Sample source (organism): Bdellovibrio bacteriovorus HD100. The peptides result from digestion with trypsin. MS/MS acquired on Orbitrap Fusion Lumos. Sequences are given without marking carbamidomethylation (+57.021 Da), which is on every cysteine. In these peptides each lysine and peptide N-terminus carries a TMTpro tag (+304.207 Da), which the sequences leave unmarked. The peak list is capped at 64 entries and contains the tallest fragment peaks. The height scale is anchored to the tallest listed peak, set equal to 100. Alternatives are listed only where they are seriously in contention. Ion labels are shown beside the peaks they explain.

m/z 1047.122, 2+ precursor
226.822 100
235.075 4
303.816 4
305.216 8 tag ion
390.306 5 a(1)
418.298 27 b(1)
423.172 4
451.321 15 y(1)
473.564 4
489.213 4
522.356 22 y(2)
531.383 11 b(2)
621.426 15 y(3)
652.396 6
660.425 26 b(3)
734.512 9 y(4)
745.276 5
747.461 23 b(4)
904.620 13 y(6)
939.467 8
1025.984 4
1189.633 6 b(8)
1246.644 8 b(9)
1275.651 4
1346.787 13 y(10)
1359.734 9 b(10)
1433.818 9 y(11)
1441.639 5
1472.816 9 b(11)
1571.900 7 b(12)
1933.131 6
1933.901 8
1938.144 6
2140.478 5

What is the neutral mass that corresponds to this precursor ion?
The value is 2092.229 Da, the product of (m/z − 1.00728) and 2.

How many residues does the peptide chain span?
Peptide length = 14 residues.

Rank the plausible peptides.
{"LIESPETDGLIVAK": "very high, 99%"}

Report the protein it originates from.
Hydroxymethylbilane synthase (hemC, Q6MHU0), residues 165 to 178.

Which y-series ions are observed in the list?
y1, y2, y3, y4, y6, y10 and y11.

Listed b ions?
b1, b2, b3, b4, b8, b9, b10, b11 and b12.